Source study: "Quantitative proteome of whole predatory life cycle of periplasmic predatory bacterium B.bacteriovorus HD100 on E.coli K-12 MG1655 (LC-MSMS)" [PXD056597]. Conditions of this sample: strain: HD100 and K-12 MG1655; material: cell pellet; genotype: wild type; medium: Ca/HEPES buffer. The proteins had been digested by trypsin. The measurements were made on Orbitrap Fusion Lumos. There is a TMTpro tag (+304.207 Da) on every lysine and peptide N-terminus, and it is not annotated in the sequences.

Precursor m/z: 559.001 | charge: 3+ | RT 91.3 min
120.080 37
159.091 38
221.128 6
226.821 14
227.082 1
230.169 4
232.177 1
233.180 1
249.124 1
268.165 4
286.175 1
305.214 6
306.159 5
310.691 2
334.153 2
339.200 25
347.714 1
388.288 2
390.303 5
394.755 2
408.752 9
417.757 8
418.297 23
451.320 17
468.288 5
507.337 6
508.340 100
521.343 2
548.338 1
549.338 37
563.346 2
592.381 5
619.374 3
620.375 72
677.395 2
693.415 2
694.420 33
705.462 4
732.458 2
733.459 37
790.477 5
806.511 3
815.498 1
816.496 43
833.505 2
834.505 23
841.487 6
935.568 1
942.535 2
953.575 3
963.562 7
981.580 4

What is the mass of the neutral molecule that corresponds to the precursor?
The expression (m/z − 1.00728) × 3 evaluates to 1673.981 Da.

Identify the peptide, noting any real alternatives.
#1 LMALTFWGK, 99%

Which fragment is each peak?
- 451.320: y1
- 508.340: y2
- 694.420: y3
- 347.714: y3++
- 841.487: y4
- 942.535: y5
- 418.297: b1
- 549.338: b2
- 620.375: b3
- 733.459: b4
- 834.505: b5
- 981.580: b6
- 677.395: y3-NH3
- 339.200: y3-NH3++
- 816.496: b5-H2O
- 963.562: b6-H2O
- 390.303: a1
- 521.343: a2
- 592.381: a3
- 705.462: a4
- 806.511: a5
- 953.575: a6
- 221.128: internal-TF-CO
- 249.124: internal-TF
- 268.165: internal-ALT-H2O
- 286.175: internal-ALT
- 306.159: internal-FW-CO
- 334.153: internal-FW
- 120.080: immonium F
- 159.091: immonium W
- 305.214: tag ion

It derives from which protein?
NADH dehydrogenase I chain L (nuoL, Q6MGN6), residues 439 to 447.

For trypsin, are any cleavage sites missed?
Zero.

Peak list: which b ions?
b1, b2, b3, b4, b5 and b6.